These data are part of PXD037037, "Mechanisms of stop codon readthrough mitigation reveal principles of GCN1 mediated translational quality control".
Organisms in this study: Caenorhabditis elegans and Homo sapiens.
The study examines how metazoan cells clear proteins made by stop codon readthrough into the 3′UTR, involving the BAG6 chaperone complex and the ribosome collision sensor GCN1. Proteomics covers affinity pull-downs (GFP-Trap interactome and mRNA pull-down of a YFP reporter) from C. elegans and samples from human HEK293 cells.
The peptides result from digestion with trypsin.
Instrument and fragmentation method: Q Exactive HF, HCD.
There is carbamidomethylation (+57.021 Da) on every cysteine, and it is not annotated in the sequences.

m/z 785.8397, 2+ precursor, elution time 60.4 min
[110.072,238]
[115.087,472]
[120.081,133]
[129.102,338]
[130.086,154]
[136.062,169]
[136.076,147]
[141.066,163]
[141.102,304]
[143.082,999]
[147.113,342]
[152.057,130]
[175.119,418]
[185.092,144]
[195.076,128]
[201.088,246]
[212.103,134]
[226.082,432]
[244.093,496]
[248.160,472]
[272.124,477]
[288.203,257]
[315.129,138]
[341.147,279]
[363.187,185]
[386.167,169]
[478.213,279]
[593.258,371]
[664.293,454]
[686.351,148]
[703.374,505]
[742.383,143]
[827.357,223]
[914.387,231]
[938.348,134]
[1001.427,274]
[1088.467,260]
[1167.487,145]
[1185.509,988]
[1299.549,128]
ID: AAENPSSSYWDDTK, probability 99%
Modified residues: none; Chemical formula: C67H95N17O27; Precursor mass error: +4.1 ppm; Matched intensity: 74%; Backbone bonds with an ion: 11 of 13; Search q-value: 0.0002; Protein match: Kinetochore protein ndc-80 (ndc-80, Q17635)
Annotation:
115.087  a2
129.102  y1-H2O
130.086  y1-NH3
136.076  imm Y
143.082  b2
147.113  y1
185.092  internal-PS
201.088  internal-AE
212.103  internal-NP
226.082  internal-EN-H2O
244.093  internal-EN
248.160  y2
272.124  b3
315.129  internal-AEN
341.147  internal-ENP
363.187  y3
386.167  b4
478.213  y4
593.258  y10++
664.293  y5
827.357  y6
914.387  y7
1001.427  y8
1167.487  y10-H2O
1185.509  y10
1299.549  y11